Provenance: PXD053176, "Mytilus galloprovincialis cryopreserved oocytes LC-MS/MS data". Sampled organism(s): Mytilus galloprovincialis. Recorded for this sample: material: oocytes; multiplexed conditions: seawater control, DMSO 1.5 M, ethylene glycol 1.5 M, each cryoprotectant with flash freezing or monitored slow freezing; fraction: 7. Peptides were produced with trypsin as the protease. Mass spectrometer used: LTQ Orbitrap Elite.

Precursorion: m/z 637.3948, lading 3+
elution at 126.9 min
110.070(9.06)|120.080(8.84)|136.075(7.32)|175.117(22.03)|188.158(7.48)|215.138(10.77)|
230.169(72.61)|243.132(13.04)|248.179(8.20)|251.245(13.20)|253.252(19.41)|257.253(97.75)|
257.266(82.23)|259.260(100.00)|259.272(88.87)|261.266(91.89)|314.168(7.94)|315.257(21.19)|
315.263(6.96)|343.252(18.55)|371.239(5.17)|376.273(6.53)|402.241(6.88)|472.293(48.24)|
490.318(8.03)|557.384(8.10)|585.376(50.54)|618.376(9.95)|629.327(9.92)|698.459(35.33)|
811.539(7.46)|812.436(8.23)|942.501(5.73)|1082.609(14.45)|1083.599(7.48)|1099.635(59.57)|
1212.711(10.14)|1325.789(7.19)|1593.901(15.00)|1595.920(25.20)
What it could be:
  (+229.16)-FVLLFSYIIPISLR (0.90)
Modifications: a TMT 6/10/11-plex tag on the N-terminus | Calculated mass: 1909.1644 Da | Mass error: -0.9 ppm | Explained intensity: 27% | Bond coverage: 4 of 13 | Organism: Mytilus galloprovincialis | Neutral mass: 1909.163 Da | Residues whose order the peaks leave open: F1-Y7, P10-L13
Ions assigned: 120.080 = F immonium | 136.075 = Y immonium | 175.117 = y1+ | 230.169 = whole tag | 585.376 = y5+ | 698.459 = y6+ | 811.539 = y7+ | 1099.635 = b7+ | 1212.711 = b8+ | 1325.789 = b9+